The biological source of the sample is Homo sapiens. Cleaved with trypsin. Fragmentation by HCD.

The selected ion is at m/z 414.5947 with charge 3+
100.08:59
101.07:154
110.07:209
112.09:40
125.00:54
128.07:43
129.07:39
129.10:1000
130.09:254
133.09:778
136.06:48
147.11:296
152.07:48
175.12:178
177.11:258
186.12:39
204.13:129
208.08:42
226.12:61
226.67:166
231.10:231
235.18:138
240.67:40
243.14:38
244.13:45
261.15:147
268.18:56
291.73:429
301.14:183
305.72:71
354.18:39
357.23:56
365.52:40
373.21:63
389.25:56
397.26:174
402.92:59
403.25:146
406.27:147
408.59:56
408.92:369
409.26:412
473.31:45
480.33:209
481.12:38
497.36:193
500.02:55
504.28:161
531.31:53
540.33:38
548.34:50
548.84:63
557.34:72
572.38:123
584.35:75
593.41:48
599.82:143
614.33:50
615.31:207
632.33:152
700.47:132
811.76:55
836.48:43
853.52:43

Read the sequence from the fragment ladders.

The 3+ precursor ion, m/z 414.5947, has neutral mass 1240.762 Da.

y series, read from the C-terminus, starting from water plus a proton (19.018):
y1 147.11: +128.09 = K
y2 261.15: +114.04 = N
y3 389.25: +128.10 = K
y4 504.28: +115.03 = D
y5 632.33: +128.05 = Q
MH+ minus the last y ion: 609.44 = a stretch that the mass alone does not identify

From the N-terminus, the b series, with one proton (1.007) as its origin:
b? 497.36: +496.35 = a stretch that the mass alone does not identify
b? 853.52: +356.16 = a stretch that the mass alone does not identify
From the last b ion to the whole peptide (MH+, less water): 370.24 = a stretch that the mass alone does not identify

b 497.36 plus y 632.33 differs from the neutral mass plus two protons by 113.09 = L/I

From these steps alone: [496.35 Da]LQDKNK. I and L are not distinguished.

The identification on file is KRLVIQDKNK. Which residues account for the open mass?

The gap of 496.35 is KRLV, calculated 496.349.
Whole peptide: calculated 1240.762 Da, measured 1240.762.

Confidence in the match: almost certain
Fragment matches: 129.10 y1-H2O, 409.26 precursor-NH3 3+ isotope, 408.92 precursor-NH3 3+, 147.11 y1, 130.09 y1-NH3, 480.33 b4-NH3, 615.31 y5-NH3, 497.36 b4, 504.28 y4, 101.07 imm. Q, 632.33 y5, 261.15 y2, 557.34 y9 2+, 305.72 b5 2+, 373.21 y6 2+, 548.84 y9-NH3 2+, 389.25 y3, 408.59 precursor-H2O 3+, 268.18 b2-NH3, 548.34 b9 2+, 614.33 y5-H2O, 593.41 b5-NH3, 244.13 y2-NH3, 853.52 b7, 112.09 imm. R-NH3, 240.67 b4-NH3 2+, 243.14 y2-H2O